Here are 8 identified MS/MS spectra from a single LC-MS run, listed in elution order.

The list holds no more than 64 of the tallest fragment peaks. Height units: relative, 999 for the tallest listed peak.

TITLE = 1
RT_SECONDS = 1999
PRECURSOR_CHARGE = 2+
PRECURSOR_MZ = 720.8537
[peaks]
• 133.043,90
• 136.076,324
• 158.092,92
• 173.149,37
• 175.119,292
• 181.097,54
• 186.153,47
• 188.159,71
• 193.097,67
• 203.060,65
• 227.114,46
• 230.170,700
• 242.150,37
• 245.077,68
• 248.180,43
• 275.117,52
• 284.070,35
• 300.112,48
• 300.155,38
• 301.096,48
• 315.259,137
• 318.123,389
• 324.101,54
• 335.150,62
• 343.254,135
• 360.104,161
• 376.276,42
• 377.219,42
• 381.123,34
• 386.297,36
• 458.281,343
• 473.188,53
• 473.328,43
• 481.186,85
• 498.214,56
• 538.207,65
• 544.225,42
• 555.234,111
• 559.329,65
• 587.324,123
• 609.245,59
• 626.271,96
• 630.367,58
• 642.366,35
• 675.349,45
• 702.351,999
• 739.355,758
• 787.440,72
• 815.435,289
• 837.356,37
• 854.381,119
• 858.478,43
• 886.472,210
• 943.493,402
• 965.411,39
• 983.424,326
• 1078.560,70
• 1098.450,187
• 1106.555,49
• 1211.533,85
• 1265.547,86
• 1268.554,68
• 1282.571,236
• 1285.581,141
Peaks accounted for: y(1) +R (175.12) | y(2) +C[Carbamidomethyl] (335.15) | y(3) +Y (498.21) | y(4) +G (555.23) | y(5) +A (626.27) | y(6) +L (739.36) | y(7) +D (854.38) | y(8) +E (983.42) | y(9) +D (1098.45) | b(1) +[TMT6plex]-L (343.25) | b(2) +D (458.28) | b(3) +E (587.32) | b(4) +D (702.35) | b(5) +L (815.44) | b(6) +A (886.47) | b(7) +G (943.49) | b(8) +Y (1106.56) | y(1)-NH3 (158.09) | y(2)-NH3 (318.12) | y(3)-NH3 (481.19) | y(4)-NH3 (538.21) | y(5)-NH3 (609.25) | y(7)-NH3 (837.36) | y(8)-H2O (965.41) | a(1) (315.26) | a(3) (559.33) | a(5) (787.44) | a(6) (858.48) | a(8) (1078.56) | internal LAG (242.15) | internal DE (245.08) | internal DLA (300.16) | internal YC[Carbamidomethyl] (324.10) | internal DED (360.10) | internal GYC[Carbamidomethyl] (381.12) | internal DEDL (473.19) | C(cam) immonium (133.04) | Y immonium (136.08) | whole tag (230.17)
Top hit: [TMT6plex]-LDEDLAGYC[Carbamidomethyl]R, almost certain
Modifications: a TMT 6/10/11-plex tag on the N-terminus and carbamidomethylation on C9
Theoretical neutral mass: 1439.6918 Da

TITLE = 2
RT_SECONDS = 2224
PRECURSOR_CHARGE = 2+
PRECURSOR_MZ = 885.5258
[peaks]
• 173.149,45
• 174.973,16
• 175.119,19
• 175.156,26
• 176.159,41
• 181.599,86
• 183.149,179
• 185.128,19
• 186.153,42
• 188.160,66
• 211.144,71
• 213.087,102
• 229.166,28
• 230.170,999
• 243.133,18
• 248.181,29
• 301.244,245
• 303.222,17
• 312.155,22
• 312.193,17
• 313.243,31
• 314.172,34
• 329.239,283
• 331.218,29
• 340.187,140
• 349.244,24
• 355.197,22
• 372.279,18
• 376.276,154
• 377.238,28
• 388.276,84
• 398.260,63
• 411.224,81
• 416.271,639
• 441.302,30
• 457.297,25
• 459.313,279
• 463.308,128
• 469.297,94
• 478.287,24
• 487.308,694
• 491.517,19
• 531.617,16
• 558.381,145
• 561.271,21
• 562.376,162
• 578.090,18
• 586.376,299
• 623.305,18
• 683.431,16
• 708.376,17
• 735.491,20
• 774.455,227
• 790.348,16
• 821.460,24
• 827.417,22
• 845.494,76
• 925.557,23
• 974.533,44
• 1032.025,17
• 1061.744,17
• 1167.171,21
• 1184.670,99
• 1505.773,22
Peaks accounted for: y(1) +K[TMT6plex] (376.28) | y(2) +S (463.31) | y(3) +V (562.38) | y(5) +PD (774.46) | y(6) +A (845.49) | y(7) +E (974.53) | y(9) +PI (1184.67) | b(1) +[TMT6plex]-V (329.24) | b(2) +S (416.27) | b(3) +A (487.31) | b(4) +V (586.38) | b(5) +P (683.43) | b(7) +IE (925.56) | b(2)-H2O (398.26) | b(3)-H2O (469.30) | a(1) (301.24) | a(2) (388.28) | a(3) (459.31) | a(4) (558.38) | internal PI-CO (183.15) | internal PI (211.14) | internal PD (213.09) | internal IE (243.13) | internal PDV (312.16) | internal IEA (314.17) | internal PIE (340.19) | internal SAVP (355.20) | internal PIEA (411.22) | internal PIEAPD (623.31) | whole tag (230.17)
Top hit: [TMT6plex]-VSAVPIEAPDVSK[TMT6plex], almost certain
Modifications: a TMT 6/10/11-plex tag on the N-terminus and a TMT 6/10/11-plex tag on K13
Theoretical neutral mass: 1769.0340 Da

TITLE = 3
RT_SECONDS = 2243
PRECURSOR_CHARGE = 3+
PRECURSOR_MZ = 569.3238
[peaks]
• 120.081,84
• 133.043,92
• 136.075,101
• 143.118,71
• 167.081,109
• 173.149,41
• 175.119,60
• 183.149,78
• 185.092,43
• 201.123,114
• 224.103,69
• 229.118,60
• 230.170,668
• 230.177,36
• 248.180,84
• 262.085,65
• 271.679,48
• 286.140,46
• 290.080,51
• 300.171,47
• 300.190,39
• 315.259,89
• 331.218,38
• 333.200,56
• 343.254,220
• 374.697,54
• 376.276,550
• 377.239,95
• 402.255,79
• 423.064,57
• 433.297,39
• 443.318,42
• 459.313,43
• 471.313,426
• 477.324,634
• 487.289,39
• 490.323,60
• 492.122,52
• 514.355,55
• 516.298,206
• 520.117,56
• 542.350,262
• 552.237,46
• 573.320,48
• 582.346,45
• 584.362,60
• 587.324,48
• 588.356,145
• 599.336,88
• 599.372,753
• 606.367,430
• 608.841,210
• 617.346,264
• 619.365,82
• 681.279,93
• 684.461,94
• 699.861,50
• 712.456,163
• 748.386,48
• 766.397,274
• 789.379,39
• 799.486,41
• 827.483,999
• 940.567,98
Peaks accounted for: y(1) +K[TMT6plex] (376.28) | y(2) +T (477.32) | y(3) +E (606.37) | y(4) +C[Carbamidomethyl] (766.40) | b(1) +[TMT6plex]-L (343.25) | b(2) +Q (471.31) | b(3) +A (542.35) | b(4) +G (599.37) | b(5) +I (712.46) | b(6) +D (827.48) | b(7) +L (940.57) | y(2)-H2O (459.31) | y(3)-H2O (588.36) | y(4)-H2O (748.39) | y(4)-H2O^2 (374.70) | b(4)-NH3 (582.35) | a(1) (315.26) | a(2) (443.32) | a(3) (514.36) | a(5) (684.46) | a(6) (799.49) | internal ID-CO (201.12) | internal ID (229.12) | internal C[Carbamidomethyl]E-CO (262.09) | internal GID (286.14) | internal C[Carbamidomethyl]E (290.08) | C(cam) immonium (133.04) | whole tag (230.17)
Top hit: [TMT6plex]-LQAGIDLC[Carbamidomethyl]ETK[TMT6plex], almost certain
Modifications: a TMT 6/10/11-plex tag on the N-terminus, carbamidomethylation on C8 and a TMT 6/10/11-plex tag on K11
Theoretical neutral mass: 1704.9486 Da

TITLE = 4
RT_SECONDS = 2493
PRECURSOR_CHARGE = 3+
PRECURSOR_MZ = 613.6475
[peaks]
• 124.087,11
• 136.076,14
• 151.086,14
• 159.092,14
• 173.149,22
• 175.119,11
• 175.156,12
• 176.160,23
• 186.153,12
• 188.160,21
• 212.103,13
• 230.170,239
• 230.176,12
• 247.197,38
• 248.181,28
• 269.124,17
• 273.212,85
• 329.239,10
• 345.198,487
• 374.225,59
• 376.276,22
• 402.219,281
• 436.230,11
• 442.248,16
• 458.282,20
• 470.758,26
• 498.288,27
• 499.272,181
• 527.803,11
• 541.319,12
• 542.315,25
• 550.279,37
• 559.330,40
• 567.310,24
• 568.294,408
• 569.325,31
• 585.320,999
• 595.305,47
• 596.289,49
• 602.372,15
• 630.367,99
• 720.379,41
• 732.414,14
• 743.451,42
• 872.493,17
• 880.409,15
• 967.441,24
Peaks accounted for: y(1) +R (175.12) | y(3) +FN (436.23) | y(4) +N (550.28) | y(6) +GL (720.38) | y(7) +C[Carbamidomethyl] (880.41) | y(8) +S (967.44) | b(1) +[TMT6plex]-V (329.24) | b(2) +E (458.28) | b(3) +T (559.33) | b(4) +A (630.37) | b(5) +L (743.45) | b(6) +E (872.49) | y(10)-H2O^2 (596.29) | b(3)-H2O (541.32) | a(4) (602.37) | whole tag (230.17)
Top hit: [TMT6plex]-VETALESC[Carbamidomethyl]GLNFNR, highly likely
Modifications: a TMT 6/10/11-plex tag on the N-terminus and carbamidomethylation on C8
Theoretical neutral mass: 1837.9195 Da

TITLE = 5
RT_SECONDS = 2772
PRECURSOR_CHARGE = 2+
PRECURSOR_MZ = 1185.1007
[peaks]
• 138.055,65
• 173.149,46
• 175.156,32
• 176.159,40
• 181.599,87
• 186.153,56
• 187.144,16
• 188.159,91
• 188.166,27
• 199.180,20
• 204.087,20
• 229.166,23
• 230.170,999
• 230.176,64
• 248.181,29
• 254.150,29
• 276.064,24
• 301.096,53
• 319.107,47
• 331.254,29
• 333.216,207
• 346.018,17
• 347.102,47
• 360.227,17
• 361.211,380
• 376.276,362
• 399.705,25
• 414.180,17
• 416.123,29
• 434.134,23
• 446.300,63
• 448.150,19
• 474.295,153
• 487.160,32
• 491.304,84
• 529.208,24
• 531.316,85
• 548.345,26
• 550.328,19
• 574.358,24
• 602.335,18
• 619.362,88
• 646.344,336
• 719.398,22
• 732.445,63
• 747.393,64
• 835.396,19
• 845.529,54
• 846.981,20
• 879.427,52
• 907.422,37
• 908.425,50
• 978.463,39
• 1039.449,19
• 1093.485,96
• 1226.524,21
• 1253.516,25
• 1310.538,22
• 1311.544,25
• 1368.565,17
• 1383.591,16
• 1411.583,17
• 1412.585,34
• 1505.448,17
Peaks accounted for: y(1) +K[TMT6plex] (376.28) | y(2) +D (491.30) | y(3) +Q (619.36) | y(4) +L (732.45) | y(5) +L (845.53) | b(1) +[TMT6plex]-M (361.21) | b(2) +L (474.30) | b(3) +G (531.32) | b(4) +D (646.34) | b(5) +T (747.39) | b(6) +C[Carbamidomethyl] (907.42) | b(7) +A (978.46) | b(8) +D (1093.49) | b(9) +C[Carbamidomethyl] (1253.52) | b(10) +G (1310.54) | b(11) +T (1411.58) | y(3)-NH3 (602.34) | y(8)-NH3^2 (550.33) | a(1) (333.22) | a(2) (446.30) | a(5) (719.40) | a(6) (879.43) | a(11) (1383.59) | internal DC[Carbamidomethyl] (276.06) | internal C[Carbamidomethyl]GT-H2O (301.10) | internal C[Carbamidomethyl]GT (319.11) | internal C[Carbamidomethyl]AD (347.10) | internal GDTC[Carbamidomethyl] (434.13) | internal DTC[Carbamidomethyl]A (448.15) | whole tag (230.17) | b(10) isotope (1311.54)
Top hit: [TMT6plex]-MLGDTC[Carbamidomethyl]ADC[Carbamidomethyl]GTILLQDK[TMT6plex], almost certain
Modifications: a TMT 6/10/11-plex tag on the N-terminus, carbamidomethylation on C6, carbamidomethylation on C9 and a TMT 6/10/11-plex tag on K17
Theoretical neutral mass: 2368.1842 Da

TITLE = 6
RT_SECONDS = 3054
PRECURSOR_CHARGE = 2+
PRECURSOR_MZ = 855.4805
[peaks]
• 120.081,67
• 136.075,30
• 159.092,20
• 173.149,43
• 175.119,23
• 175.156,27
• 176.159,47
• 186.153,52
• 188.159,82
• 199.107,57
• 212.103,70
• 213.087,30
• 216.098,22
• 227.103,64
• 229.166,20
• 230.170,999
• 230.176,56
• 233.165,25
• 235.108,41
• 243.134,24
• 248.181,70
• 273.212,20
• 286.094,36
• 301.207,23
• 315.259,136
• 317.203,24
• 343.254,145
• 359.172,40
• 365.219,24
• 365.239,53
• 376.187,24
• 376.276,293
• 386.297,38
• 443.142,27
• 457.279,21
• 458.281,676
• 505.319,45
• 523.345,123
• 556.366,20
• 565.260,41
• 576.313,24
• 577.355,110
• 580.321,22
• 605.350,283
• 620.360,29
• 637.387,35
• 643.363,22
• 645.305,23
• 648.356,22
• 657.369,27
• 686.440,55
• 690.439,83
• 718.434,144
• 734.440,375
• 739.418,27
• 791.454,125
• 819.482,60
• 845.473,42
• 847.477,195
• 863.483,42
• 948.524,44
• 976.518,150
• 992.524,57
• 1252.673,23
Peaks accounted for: y(1) +K[TMT6plex] (376.28) | y(2) +F (523.35) | y(3) +N (637.39) | y(4) +P (734.44) | y(5) +E (863.48) | y(6) +E (992.52) | y(8) +FI (1252.67) | b(1) +[TMT6plex]-L (343.25) | b(2) +D (458.28) | b(3) +F (605.35) | b(4) +I (718.43) | b(5) +E (847.48) | b(6) +E (976.52) | y(3)-NH3 (620.36) | y(5)-H2O (845.47) | a(1) (315.26) | a(3) (577.36) | a(4) (690.44) | a(5) (819.48) | a(6) (948.52) | internal EP-CO (199.11) | internal PN (212.10) | internal EP (227.10) | internal IE (243.13) | internal PNF (359.17) | internal DFI (376.19) | F immonium (120.08) | whole tag (230.17)
Top hit: [TMT6plex]-LDFIEEPNFK[TMT6plex], almost certain
Modifications: a TMT 6/10/11-plex tag on the N-terminus and a TMT 6/10/11-plex tag on K10
Theoretical neutral mass: 1708.9442 Da

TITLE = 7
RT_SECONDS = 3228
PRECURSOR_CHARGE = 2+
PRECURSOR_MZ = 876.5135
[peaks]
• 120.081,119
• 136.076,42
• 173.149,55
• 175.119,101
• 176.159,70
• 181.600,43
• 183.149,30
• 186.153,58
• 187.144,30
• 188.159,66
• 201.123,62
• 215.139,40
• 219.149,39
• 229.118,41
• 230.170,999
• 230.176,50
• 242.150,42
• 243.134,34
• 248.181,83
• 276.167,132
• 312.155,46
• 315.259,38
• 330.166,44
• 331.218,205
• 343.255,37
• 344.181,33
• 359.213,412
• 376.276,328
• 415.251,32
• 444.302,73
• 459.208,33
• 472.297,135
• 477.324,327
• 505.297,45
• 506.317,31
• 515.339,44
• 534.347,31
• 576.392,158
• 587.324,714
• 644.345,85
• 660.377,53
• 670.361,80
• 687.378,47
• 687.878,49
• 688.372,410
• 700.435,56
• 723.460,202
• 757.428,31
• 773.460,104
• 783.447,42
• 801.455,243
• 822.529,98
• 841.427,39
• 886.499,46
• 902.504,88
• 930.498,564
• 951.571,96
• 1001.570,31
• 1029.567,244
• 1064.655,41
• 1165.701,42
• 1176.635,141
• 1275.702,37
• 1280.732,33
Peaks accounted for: y(1) +K[TMT6plex] (376.28) | y(2) +T (477.32) | y(3) +V (576.39) | y(4) +F (723.46) | y(5) +V (822.53) | y(6) +E (951.57) | y(7) +I (1064.66) | y(8) +T (1165.70) | y(9) +D (1280.73) | b(1) +[TMT6plex]-E (359.21) | b(2) +L (472.30) | b(3) +D (587.32) | b(4) +T (688.37) | b(5) +I (801.46) | b(6) +E (930.50) | b(7) +V (1029.57) | b(8) +F (1176.64) | b(9) +V (1275.70) | b(4)-H2O (670.36) | b(5)-H2O (783.45) | a(1) (331.22) | a(2) (444.30) | a(4) (660.38) | a(5) (773.46) | a(6) (902.50) | a(7) (1001.57) | internal TI-CO (187.14) | internal VT (201.12) | internal TI (215.14) | internal LD (229.12) | internal IE (243.13) | internal LDT-H2O (312.16) | internal LDT (330.17) | internal TIE (344.18) | internal DTIE (459.21) | F immonium (120.08) | whole tag (230.17)
Top hit: [TMT6plex]-ELDTIEVFVTK[TMT6plex], almost certain
Modifications: a TMT 6/10/11-plex tag on the N-terminus and a TMT 6/10/11-plex tag on K11
Theoretical neutral mass: 1751.0122 Da

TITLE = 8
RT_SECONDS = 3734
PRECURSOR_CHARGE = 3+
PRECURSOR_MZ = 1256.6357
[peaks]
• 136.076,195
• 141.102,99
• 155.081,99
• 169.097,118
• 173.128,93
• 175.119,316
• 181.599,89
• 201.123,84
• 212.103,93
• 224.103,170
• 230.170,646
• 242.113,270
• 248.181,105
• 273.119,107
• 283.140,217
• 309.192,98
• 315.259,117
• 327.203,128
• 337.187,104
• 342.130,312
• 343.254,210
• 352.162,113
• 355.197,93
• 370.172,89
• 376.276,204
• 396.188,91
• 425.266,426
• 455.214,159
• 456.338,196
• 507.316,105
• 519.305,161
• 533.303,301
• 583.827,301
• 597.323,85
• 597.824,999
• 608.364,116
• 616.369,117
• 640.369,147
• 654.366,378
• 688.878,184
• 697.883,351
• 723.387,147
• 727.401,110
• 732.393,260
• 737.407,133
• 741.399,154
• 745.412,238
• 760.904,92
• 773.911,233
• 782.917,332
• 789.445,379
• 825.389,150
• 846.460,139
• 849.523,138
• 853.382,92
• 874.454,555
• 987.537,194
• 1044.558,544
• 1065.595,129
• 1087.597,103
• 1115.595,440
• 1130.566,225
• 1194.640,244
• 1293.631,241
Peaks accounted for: y(1) +R (175.12) | y(7) (789.45) | y(10) +PED (1130.57) | y(11) +Y (1293.63) | b(3) +[TMT6plex]-FK[TMT6plex]D (849.52) | b(3)^2 (425.27) | b(5) +SE (1065.60) | b(5)^2 (533.30) | b(6) +E (1194.64) | b(6)^2 (597.82) | b(7)^2 +I (654.37) | b(8)^2 +S (697.88) | b(9)^2 +S (741.40) | y(2)-NH3 (273.12) | b(8)-H2O^2 (688.88) | b(9)-H2O^2 (732.39) | b(10)-H2O^2 (782.92) | internal PGS-H2O (224.10) | internal PGS (242.11) | internal PED (342.13) | internal PGSI (355.20) | internal PEDI (455.21) | Y immonium (136.08) | whole tag (230.17)
Top hit: [TMT6plex]-FK[TMT6plex]DSEEISSTYFPGSIIDYPEDISVSLDR, highly likely
Modifications: a TMT 6/10/11-plex tag on the N-terminus and a TMT 6/10/11-plex tag on K2
Theoretical neutral mass: 3766.8871 Da

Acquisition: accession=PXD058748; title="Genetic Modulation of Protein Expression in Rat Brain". Origin (species): Rattus norvegicus. Sample details: material: whole brain. For digestion, trypsin was used. Mass spectrometer Orbitrap Fusion, fragmentation HCD.